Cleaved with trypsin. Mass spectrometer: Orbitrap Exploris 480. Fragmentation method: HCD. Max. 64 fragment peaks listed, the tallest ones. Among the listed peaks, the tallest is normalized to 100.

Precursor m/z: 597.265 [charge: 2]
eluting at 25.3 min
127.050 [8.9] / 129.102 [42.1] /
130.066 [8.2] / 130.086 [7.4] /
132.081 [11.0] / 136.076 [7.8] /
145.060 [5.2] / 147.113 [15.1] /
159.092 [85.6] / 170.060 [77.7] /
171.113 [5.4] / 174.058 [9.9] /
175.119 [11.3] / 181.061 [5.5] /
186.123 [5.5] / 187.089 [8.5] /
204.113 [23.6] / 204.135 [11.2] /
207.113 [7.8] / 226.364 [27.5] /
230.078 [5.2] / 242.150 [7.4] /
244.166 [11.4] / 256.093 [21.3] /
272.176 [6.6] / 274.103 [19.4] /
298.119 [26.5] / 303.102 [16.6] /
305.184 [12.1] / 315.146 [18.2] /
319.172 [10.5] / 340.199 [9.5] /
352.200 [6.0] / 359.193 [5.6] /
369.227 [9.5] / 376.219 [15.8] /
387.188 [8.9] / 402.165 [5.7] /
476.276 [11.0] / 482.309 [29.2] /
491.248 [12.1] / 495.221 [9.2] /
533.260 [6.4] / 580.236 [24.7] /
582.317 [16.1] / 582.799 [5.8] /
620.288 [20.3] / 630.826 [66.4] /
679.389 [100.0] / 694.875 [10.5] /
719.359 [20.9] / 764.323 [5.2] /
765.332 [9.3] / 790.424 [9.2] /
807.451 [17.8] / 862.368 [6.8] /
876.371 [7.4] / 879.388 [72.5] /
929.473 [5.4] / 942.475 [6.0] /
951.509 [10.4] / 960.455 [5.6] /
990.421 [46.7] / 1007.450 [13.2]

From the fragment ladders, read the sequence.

The precursor sits at m/z 597.265 with charge 2+, so the neutral mass is 1192.515 Da.

Starting from water plus a proton (19.018), the y series reads from the C-terminus:
y1 147.113: +128.095 = K
y2 204.135: +57.022 = G
y3 305.184: +101.049 = T
y4 376.219: +71.035 = A
y5 491.248: +115.029 = D
y6 620.288: +129.040 = E
y7 719.359: +99.071 = V
y8 879.388: +160.029 = C(+57.02)
y9 1007.450: +128.062 = Q
From the end of the y ladder to the whole peptide (MH+): 186.07 = W

Calculated mass 1192.518 Da; matched peptide WQC[+57.0215]VEDATGK.

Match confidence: 0.99
What each peak is: 129.102 y1-H2O, 130.086 y1-NH3, 147.113 y1, 159.092 immonium W, 186.123 y2-H2O, 204.135 y2, 298.119 b2-NH3, 305.184 y3, 315.146 b2, 359.193 y4-NH3, 376.219 y4, 491.248 y5, 495.221 y9-H2O 2+, 620.288 y6, 719.359 y7, 862.368 y8-NH3, 879.388 y8, 990.421 y9-NH3, 1007.450 y9
Likely interfering peptide: GSEIQPPPVNR [z=2] - 145.060 b2, 175.119 y1, 274.103 b3, 387.188 b4, 679.389 y6, 807.451 y7